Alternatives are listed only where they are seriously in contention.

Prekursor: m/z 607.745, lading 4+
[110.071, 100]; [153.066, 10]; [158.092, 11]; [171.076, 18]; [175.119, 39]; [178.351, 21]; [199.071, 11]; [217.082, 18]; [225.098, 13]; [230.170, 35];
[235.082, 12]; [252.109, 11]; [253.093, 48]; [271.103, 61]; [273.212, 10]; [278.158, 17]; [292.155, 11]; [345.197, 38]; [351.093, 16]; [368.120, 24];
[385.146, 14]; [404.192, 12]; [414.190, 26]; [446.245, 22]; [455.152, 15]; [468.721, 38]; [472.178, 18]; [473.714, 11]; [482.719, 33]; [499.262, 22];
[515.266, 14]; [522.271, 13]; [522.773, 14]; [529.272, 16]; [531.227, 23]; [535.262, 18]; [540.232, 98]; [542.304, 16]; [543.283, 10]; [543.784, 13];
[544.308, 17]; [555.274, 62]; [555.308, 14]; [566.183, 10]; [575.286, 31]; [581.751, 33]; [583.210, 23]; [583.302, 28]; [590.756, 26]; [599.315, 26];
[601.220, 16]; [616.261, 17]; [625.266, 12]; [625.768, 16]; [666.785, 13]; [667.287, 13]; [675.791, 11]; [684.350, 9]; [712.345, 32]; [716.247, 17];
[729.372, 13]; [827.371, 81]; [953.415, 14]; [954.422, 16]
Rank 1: (tmt)-DTHEDHDTSTENTDESNHD
Est. probability: 0.99
Close rivals: nothing close
PTMs: a TMT 6/10/11-plex tag on the N-terminus
Calculated monoisotopic mass: 2426.9534 Da
Backbone bonds with an ion: 13 of 18
From protein: Ran-specific GTPase-activating protein (RANBP1, P43487)
Measured neutral mass: 2426.951 Da
Specificity: one end was not made by the enzyme
Order not shown by the fragments: S9-T13, H18-D19
Ions assigned: 110.071 [imm H]; 540.232 [b7++]; 827.371 [b5+]; 271.103 [y2+]; 253.093 [y2-H2O+]; 345.197 [b1+]; 230.170 [whole tag]; 482.719 [b6++]; 581.751 [b8-H2O++]; 712.345 [b4+]; 583.302 [b3+]; 414.190 [b5++]; 590.756 [b8++]; 368.120 [y3-NH3+]; 531.227 [b7-H2O++]; 583.210 [y5-H2O+]; 446.245 [b2+]; 472.178 [y4+]; 217.082 [int(DT)]; 716.247 [y6+]; 625.768 [b9-H2O++ iso1]; 601.220 [y5+]; 455.152 [y4-NH3+]; 385.146 [y3+]; 555.308 [a3+]; 625.266 [b9-H2O++]; 292.155 [b3++]; 675.791 [b10-H2O++]; 473.714 [b6-H2O++]; 199.071 [int(DT-H2O)]; 252.109 [int(NH)]; 684.350 [a4+]

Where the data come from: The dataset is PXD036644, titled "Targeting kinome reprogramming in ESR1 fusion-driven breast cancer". The study's record names Homo sapiens and Mus musculus. Cryo-pulverized tumors lysed in 8M urea, LysC/trypsin digested, TMT11 labelled, high-pH RP fractionated (96 to 25 fractions); Fe-NTA phosphopeptide enrichment; Easy-nLC 1200 with Orbitrap Fusion Lumos, HCD. Recorded for this sample: material: patient-derived xenograft tumor; clinical group: ER-positive breast cancer; fraction: 05. Enzyme: trypsin. Ions fragmented via HCD.